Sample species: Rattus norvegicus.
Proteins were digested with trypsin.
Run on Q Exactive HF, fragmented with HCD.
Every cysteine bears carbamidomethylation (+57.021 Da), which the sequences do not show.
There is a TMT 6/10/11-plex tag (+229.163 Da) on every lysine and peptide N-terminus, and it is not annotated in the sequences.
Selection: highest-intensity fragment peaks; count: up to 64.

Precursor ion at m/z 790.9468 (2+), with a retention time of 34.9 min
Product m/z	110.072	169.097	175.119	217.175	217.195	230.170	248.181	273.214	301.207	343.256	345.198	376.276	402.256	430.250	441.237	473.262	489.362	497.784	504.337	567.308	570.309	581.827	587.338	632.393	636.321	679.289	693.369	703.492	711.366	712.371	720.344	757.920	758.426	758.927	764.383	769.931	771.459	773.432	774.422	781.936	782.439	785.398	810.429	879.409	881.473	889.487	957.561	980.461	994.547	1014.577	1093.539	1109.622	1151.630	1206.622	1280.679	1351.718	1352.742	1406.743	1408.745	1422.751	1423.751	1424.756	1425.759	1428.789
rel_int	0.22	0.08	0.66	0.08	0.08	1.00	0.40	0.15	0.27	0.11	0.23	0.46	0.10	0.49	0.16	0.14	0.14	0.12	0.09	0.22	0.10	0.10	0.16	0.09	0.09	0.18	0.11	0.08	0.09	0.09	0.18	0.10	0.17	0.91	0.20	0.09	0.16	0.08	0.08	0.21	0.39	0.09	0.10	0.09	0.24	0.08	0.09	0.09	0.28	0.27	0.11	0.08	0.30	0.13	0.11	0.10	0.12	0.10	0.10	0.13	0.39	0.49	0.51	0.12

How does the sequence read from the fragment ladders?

Precursor (2+) at m/z 790.9468: neutral mass 1579.879 Da.

Starting from water plus a proton (19.018), the y series reads from the C-terminus:
y1 175.119: +156.101 = R
y ion 587.338: +412.219 = a stretch that the mass alone does not identify
y ion 771.459: +184.121 = a gap that could be A + L/I
y ion 957.561: +186.102 = a gap that could be S + V
y ion 1014.577: +57.016 = G
y ion 1151.630: +137.053 = H
y ion 1280.679: +129.049 = E
Delta (MH+ - last y): 300.21 = A with the terminal +229.16

b fragments, read from the N-terminus, starting with one proton (1.007):
b1 301.207: +300.200 = A with the terminal +229.16
b2 430.250: +129.043 = E
b3 567.308: +137.058 = H
b5 711.366: +144.058 = a gap that could be G + S
b6 810.429: +99.063 = V
b7 881.473: +71.044 = A
b8 994.547: +113.074 = L/I
b ion 1406.743: +412.196 = a stretch that the mass alone does not identify
From the last b ion up to MH+ less water: 156.13 = R

Across the two ladders, b 711.366 to the complement of y 957.561: 87.03 = S

These steps get as far as AEHGSVAL(412.196 Da)R, leaving the gaps open. Mass does not tell L from I, so L stands for either.

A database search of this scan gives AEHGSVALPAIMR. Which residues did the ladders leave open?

The gap of 412.196 is PAIM, calculated 412.214.
Peptide mass: 1579.871 Da (calculated).

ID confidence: confident, 99%
Annotated peaks:
- y1, 175.119
- y5, 587.338
- y7, 771.459
- y9, 957.561
- y10, 1014.577
- y11, 1151.630
- y12, 1280.679
- b1, 301.207
- b2, 430.250
- b3, 567.308
- b5, 711.366
- b6, 810.429
- b7, 881.473
- b7²⁺, 441.237
- b8, 994.547
- b8²⁺, 497.784
- b10²⁺, 581.827
- b12, 1406.743
- y4-NH3, 473.262
- y5-NH3, 570.309
- a1, 273.214
- a2, 402.256
- parent-H2O²⁺, 781.936
- parent-NH3²⁺, 782.439
- internal-PA, 169.097
- imm. H, 110.072
- cleaved tag, 230.170